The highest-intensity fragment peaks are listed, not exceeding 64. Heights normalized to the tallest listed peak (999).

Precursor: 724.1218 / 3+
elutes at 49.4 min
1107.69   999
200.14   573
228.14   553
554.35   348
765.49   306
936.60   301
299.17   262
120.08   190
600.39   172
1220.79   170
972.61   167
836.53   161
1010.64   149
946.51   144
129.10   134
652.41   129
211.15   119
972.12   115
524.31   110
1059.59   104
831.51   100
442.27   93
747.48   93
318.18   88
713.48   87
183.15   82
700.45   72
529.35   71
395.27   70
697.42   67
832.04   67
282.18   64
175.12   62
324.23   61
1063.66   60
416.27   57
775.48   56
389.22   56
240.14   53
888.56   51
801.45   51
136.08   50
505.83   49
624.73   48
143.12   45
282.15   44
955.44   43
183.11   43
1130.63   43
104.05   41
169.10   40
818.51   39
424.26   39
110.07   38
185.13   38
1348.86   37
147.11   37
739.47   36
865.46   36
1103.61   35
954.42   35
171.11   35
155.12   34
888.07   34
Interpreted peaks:
175.12  y1 +R
416.27  y3 +LQ
529.35  y4 +L
600.39  y5 +A
713.48  y6 +L
1010.64  y9 +PSL
505.83  y9^2+
1107.69  y10 +P
554.35  y10^2+
1220.79  y11 +L
1348.86  y12 +K
739.47  y13^2+ +E
888.07  y16^2+ +LIA
936.60  y17^2+ +P
624.73  y17^3+
972.12  y18^2+ +A
228.14  b2 +NI
299.17  b3 +A
1063.66  b10
282.15  b3-NH3
200.14  a2
169.10  int AP
183.15  int PL-CO
185.13  int IA
211.15  int PL
282.18  int IAP
324.23  int PLI
395.27  int IAPL
442.27  int IAEK
524.31  int PLIAE
652.41  int PLIAEK
972.61  y18^2+ iso1
Interpretation: NIAPLIAEKLPPSLLALLQR
Match confidence: 99%
Mods: none
Chemical formula: C101H176N26O26
Intensity explained: 69%
Cleavages seen: 13 of 19
Protein: PolyA polymerase family protein (DVU_1653, Q72BI3)
Residues: 457-476
Measured neutral mass: 2169.344 Da
Order not fixed by the main ion series: N1-I2, L5-A7, P12-L14, L18-Q19

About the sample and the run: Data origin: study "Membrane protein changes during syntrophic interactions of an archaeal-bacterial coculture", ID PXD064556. Organisms in this study: Nitratidesulfovibrio vulgaris str. Hildenborough and Methanococcus maripaludis S2. Sample conditions: material: whole cells; medium: CCMA medium, anaerobic, 37 °C; time: stationary phase. Proteolysis was carried out with trypsin. Instrument: Orbitrap Exploris 480, HCD.